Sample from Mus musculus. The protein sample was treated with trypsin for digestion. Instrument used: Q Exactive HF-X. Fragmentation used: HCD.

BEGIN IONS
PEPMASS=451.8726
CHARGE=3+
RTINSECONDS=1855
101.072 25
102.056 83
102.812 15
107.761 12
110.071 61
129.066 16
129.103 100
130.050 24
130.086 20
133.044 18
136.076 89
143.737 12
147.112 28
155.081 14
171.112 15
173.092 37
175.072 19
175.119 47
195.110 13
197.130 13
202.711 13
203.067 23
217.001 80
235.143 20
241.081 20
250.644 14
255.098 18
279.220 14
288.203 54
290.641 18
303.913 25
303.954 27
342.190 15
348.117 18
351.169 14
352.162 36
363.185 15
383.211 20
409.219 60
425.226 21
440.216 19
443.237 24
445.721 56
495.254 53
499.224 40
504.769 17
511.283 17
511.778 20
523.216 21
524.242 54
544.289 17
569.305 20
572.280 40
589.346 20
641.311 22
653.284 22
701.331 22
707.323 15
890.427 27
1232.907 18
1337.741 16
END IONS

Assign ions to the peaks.
175.12,y1 +R
409.22,y3 +SF
524.24,y4 +D
653.28,y5 +E
342.19,b3 +RQG
443.24,b4 +T
572.28,b5 +E
701.33,b6 +E
351.17,b6^2
425.23,b4-H2O
544.29,a5
101.07,imm(Q)
102.06,imm(E)

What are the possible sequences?
RQGTEEEDSFR
Estimated confidence: high

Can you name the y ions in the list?
y1, y3, y4 and y5.

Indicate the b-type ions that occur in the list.
b3, b4, b5 and b6.